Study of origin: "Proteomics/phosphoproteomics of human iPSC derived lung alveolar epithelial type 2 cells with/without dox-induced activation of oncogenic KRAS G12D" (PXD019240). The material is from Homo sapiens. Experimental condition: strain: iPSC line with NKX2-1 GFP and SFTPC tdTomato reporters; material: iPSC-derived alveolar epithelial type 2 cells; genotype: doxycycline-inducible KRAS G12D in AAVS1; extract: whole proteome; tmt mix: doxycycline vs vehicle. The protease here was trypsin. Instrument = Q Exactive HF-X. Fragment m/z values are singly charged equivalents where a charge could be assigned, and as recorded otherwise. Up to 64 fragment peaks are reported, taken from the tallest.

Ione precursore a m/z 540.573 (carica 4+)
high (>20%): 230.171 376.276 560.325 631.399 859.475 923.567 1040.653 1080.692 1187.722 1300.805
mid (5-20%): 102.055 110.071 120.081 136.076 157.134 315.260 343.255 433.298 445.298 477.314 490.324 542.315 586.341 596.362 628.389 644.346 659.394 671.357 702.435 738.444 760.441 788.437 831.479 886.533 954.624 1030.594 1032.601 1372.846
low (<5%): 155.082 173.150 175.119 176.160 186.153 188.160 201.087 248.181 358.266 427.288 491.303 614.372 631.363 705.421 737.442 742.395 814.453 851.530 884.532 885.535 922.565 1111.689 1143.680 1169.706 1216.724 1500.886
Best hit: [+229.1629]-KSDVEAIFSK[+229.1629]YGK[+229.1629], 50% or K[+229.1629]SDVEAIFSK[+229.1629]YGK[+229.1629], 50%
Too few site-determining ions to place the modification firmly.
Explained peaks (top candidate): imm(E) (102.055) | imm(F) (120.081) | imm(Y) (136.076) | internal EA (201.087) | intact tag (230.171) | b(1) (358.266) | y(1) (376.276) | b(2)-H2O (427.288) | y(2) (433.298) | b(2) (445.298) | y(4)^2 (477.314) | b(3)-H2O (542.315) | b(3) (560.325) | y(3) (596.362) | a(4) (631.399) | b(4) (659.394) | a(5) (760.441) | b(5) (788.437) | a(6) (831.479) | b(6) (859.475) | y(5) (1040.653) | y(6)-H2O (1169.706) | y(6) (1187.722) | y(7) (1300.805) | y(9) (1500.886)